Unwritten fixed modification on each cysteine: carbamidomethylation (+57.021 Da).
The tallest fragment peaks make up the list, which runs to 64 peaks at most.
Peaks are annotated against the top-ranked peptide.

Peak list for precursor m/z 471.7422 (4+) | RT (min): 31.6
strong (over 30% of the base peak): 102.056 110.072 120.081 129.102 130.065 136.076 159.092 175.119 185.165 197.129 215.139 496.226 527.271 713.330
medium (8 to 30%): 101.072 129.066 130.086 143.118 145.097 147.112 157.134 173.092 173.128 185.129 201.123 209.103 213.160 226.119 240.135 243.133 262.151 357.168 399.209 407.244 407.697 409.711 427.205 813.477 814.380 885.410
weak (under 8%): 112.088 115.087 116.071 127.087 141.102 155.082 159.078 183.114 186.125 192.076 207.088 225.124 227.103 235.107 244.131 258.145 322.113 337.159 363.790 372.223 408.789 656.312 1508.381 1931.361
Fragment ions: 175.119 (y1), 262.151 (y2), 399.209 (y3), 527.271 (y4), 656.312 (y5), 713.330 (y6), 357.168 (y6^2), 814.380 (y7), 407.697 (y7^2), 885.410 (y8), 213.160 (b2), 185.165 (a2), 226.119 (TAA-H2O internal), 244.131 (TAA internal), 101.072 (immonium Q), 102.056 (immonium E), 110.072 (immonium H), 112.088 (immonium R-NH3)
Candidates, best first: {"VLELEKDTAATGEQHSR": "99%"}
Elemental formula: C78H130N24O30
Error: +0.6 ppm
Explained intensity: 36%
Source protein: Rab11 family-interacting protein 3 (RAB11FIP3, O75154)
Location: 473-489
Taxon: Homo sapiens

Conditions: The sample is from Homo sapiens. The sample: material: peripheral blood mononuclear cells; treatment: inflammatory stimulation; extract: cytoplasmic protein fraction; method: Q Exactive, shotgun LC-MS/MS. The digesting enzyme was trypsin. The technique used to fragment the peptides was HCD.